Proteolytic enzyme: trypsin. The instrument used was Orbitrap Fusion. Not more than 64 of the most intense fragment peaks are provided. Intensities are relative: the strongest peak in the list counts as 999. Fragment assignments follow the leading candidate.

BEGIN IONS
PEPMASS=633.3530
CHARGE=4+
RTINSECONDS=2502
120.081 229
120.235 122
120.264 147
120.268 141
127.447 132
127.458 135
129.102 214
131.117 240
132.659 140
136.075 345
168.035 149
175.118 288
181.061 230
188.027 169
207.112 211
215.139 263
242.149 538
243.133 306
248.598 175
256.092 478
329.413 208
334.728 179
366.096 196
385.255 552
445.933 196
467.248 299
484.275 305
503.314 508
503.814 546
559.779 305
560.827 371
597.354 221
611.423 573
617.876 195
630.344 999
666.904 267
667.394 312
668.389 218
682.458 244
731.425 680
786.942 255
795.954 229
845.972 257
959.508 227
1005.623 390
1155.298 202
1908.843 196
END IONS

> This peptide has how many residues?
21 amino acid residues.

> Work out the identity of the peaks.
175.118: y1+
242.149: b2+
467.248: b4-NH3+
484.275: b4+
503.314: y8++
503.814: y8++ iso1
560.827: y9++
597.354: b5+
666.904: y11++
667.394: y5+
731.425: y12++
786.942: y13-NH3++
845.972: y14++
1005.623: y8+

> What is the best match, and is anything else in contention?
LQELIENTQEVLDPLKELHLR [99%]

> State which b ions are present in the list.
b2, b4 and b5.

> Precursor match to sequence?
A theoretical m/z of 633.3523 puts the error at +1.0 ppm.